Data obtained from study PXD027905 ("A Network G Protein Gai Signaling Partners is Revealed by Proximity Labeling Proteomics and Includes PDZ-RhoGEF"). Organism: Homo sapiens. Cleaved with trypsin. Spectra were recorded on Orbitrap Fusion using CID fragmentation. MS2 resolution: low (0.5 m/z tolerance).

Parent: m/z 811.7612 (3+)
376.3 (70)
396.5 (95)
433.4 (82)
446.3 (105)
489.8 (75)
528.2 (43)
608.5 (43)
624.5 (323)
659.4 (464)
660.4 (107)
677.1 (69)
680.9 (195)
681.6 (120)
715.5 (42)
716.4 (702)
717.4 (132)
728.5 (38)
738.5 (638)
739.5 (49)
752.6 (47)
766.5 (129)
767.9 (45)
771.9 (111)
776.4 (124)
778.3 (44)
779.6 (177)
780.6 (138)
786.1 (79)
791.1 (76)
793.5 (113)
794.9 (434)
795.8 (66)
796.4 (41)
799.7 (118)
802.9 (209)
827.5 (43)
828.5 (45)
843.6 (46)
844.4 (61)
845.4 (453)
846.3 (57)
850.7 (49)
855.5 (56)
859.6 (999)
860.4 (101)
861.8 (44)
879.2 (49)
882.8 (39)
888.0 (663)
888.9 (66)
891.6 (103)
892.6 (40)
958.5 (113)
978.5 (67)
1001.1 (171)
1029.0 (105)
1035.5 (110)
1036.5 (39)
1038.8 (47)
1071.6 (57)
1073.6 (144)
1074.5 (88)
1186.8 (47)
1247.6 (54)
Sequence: (tmt)-GPH(cam)VDVSGPDIDIEGPEGK(tmt)
Chance of being right: 0.65
Next best: n/a
Measured neutral mass: 2432.262 Da
Assigned peaks: 376.3 (y1); 433.4 (y2); 446.3 (b6++); 489.8 (b7++); 624.5 (b10++); 659.4 (y4); 660.4 (y4 iso1); 680.9 (b11++); 716.4 (y5); 717.4 (y5 iso1); 728.5 (y12++); 738.5 (b12++); 771.9 (y13++); 794.9 (b13++); 827.5 (y6-H2O); 845.4 (y6); 846.3 (y6 iso1); 859.6 (b14++); 888.0 (b15++); 891.6 (b6); 892.6 (b6 iso1); 958.5 (y7); 978.5 (b7); 1001.1 (b17++); 1035.5 (b8); 1036.5 (b8 iso1); 1073.6 (y8); 1074.5 (y8 iso1); 1186.8 (y9); 1247.6 (b10)